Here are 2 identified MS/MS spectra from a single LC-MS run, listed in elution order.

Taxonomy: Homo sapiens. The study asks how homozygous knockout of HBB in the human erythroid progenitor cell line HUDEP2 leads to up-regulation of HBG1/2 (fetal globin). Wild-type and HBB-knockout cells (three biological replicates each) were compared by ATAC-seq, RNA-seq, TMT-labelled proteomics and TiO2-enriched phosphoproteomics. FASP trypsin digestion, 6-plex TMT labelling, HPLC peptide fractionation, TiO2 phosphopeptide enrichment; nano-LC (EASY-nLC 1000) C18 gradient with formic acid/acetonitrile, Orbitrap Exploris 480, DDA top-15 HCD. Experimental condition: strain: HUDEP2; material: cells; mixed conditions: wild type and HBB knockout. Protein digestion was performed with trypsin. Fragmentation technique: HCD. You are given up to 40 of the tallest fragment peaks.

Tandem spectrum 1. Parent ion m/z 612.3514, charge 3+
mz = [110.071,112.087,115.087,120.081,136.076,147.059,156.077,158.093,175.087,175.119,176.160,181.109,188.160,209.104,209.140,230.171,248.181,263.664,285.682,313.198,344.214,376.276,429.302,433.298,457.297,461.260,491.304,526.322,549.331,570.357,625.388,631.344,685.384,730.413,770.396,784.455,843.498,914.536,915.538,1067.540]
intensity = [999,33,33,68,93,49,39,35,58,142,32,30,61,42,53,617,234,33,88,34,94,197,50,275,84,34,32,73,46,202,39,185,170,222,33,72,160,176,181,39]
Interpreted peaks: 376.276 [y1 +K[+229.1629]], 433.298 [y2 +G], 570.357 [y3 +H], 285.682 [y3²⁺], 685.384 [y4 +D], 784.455 [y5 +V], 461.260 [y6²⁺ +H], 344.214 [b1 +[+229.1629]-N], 457.297 [b2 +I], 631.344 [b3 +C[+71.0371]], 730.413 [b4 +V], 843.498 [b5 +L], 914.536 [b6 +A], 429.302 [a2], 181.109 [int. AH-CO], 209.104 [int. AH], 110.071 [imm(H)], 230.171 [tag ion], 915.538 [b6 iso1]
Plausible peptides:
1. [+229.1629]-NIC[+71.0371]VLAHVDHGK[+229.1629] (confidence 0.90)

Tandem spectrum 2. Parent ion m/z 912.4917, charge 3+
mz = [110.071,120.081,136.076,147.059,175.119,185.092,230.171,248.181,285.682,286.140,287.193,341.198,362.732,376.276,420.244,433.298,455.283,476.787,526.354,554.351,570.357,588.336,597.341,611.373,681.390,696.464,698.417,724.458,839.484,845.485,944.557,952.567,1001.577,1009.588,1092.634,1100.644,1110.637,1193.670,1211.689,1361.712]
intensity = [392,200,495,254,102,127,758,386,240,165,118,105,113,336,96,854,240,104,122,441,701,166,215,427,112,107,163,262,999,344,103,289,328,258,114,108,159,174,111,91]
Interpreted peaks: 376.276 [y1 +K[+229.1629]], 433.298 [y2 +G], 570.357 [y3 +H], 285.682 [y3²⁺], 698.417 [y4 +Q], 845.485 [y5 +F], 944.557 [y6 +V], 1001.577 [y7 +G], 1100.644 [y8 +V], 1361.712 [y10 +SC[+71.0371]], 287.193 [b1 +[+229.1629]-G], 455.283 [b3 +PA], 554.351 [b4 +V], 611.373 [b5 +G], 724.458 [b6 +I], 839.484 [b7 +D], 952.567 [b8 +L], 1009.588 [b9 +G], 1110.637 [b10 +T], 1211.689 [b11 +T], 681.390 [y4-NH3], 341.198 [y4-NH3²⁺], 1092.634 [b10-H2O], 1193.670 [b11-H2O], 526.354 [a4], 696.464 [a6], 286.140 [int. GID], 110.071 [imm(H)], 120.081 [imm(F)], 136.076 [imm(Y)], 230.171 [tag ion]
Plausible peptides:
1. [+229.1629]-GPAVGIDLGTTYSC[+71.0371]VGVFQHGK[+229.1629] (confidence 0.90)